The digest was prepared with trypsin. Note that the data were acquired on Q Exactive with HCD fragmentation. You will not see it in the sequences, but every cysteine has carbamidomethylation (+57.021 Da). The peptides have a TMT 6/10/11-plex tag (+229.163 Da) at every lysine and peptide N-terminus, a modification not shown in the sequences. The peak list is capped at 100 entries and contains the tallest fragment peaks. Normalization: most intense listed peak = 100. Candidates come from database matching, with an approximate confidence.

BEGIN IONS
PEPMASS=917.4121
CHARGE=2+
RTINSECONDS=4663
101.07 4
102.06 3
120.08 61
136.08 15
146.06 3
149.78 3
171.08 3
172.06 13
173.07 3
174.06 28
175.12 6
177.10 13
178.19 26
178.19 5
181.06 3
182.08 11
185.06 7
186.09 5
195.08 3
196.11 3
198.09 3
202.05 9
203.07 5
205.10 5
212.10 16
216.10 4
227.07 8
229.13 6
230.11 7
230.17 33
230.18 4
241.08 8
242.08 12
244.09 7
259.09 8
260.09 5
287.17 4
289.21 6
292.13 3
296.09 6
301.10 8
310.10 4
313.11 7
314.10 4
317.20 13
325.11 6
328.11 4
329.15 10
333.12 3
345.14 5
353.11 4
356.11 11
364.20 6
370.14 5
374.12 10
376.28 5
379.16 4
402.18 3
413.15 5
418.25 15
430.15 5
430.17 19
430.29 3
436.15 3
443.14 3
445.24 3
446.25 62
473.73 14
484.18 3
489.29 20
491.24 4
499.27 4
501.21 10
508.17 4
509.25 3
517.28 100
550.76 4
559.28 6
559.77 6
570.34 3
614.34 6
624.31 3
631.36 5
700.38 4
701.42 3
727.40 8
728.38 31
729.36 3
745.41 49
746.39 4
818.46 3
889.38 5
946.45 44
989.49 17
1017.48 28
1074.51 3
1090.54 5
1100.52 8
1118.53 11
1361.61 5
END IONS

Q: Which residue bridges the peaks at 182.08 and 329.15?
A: Gap 147.07: phenylalanine (F), residue mass 147.07.

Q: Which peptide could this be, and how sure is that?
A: SEAPNW[Dioxidation]ATQDSGFY (probable)

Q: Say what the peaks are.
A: b3 at 517.28 | b2 at 446.25 | F immonium at 120.08 | b6 at 946.45 | cleaved tag at 230.17 | b5 at 728.38 | b7 at 1017.48 | a3 at 489.29 | PNW[Dioxidation] internal at 430.17 | a7 at 989.49 | PN internal at 212.10 | Y immonium at 136.08 | a2 at 418.25 | GF-CO internal at 177.10 | b1 at 317.20 | DSG-H2O internal at 242.08 | y1 at 182.08 | b8 at 1118.53 | y2 at 329.15 | APNW[Dioxidation] internal at 501.21 | b8-H2O at 1100.52 | DS-H2O internal at 185.06 | TQ internal at 230.11 | QD internal at 244.09 | b4 at 614.34 | a1 at 289.21 | TQD internal at 345.14 | GF internal at 205.10 | a8 at 1090.54 | DSG internal at 260.09 | b10 at 1361.61 | DS internal at 203.07 | b3-H2O at 499.27 | Q immonium at 101.07 | a5 at 700.38 | QD-CO internal at 216.10 | E immonium at 102.06 | NW[Dioxidation] internal at 333.12 | SGF internal at 292.13

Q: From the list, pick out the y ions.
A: y1 and y2.

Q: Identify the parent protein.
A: Eukaryotic translation initiation factor 3 subunit E (EIF3E, P60228), residues 432 to 445.

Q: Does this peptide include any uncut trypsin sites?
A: Zero missed sites.

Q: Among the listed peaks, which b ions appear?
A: b1, b2, b3, b4, b5, b6, b7, b8 and b10.